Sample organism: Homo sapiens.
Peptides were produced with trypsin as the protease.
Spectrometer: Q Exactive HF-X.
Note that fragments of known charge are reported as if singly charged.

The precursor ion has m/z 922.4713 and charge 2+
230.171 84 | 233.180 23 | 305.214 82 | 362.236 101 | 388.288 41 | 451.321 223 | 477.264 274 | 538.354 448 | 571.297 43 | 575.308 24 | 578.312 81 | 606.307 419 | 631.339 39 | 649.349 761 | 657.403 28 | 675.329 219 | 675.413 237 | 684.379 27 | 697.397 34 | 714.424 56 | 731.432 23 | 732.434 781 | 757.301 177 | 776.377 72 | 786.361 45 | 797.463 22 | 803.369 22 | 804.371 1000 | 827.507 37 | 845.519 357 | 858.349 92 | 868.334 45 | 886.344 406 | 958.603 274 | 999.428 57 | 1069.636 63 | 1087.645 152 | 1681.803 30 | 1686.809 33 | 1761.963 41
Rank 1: [TMTpro]-GDEC[Trioxidation]ELLGHSK[TMTpro]
Est. probability: 90%
Modified residues: a TMTpro tag on the N-terminus, trioxidation on C4 and a TMTpro tag on K11 | Monoisotopic mass: 1842.9279 Da | Error: +0.1 ppm | Matched intensity: 63% | Cleavages seen: 10 of 10 | From protein: Elongation factor Tu, mitochondrial (TUFM, P49411) | Location: 290-300 | Neutral mass: 1842.928 Da
Peak annotations:
- 732.434: y4
- 538.354: y2
- 606.307: b3
- 886.344: b5
- 845.519: y5
- 477.264: b2
- 958.603: y6
- 675.413: y3
- 451.321: y1
- 757.301: b4
- 1087.645: y7
- 362.236: b1
- 858.349: a5
- 305.214: intact tag
- 578.312: a3
- 1069.636: y7-H2O
- 999.428: b6
- 714.424: y4-H2O
- 868.334: b5-H2O
- 827.507: y5-H2O
- 657.403: y3-H2O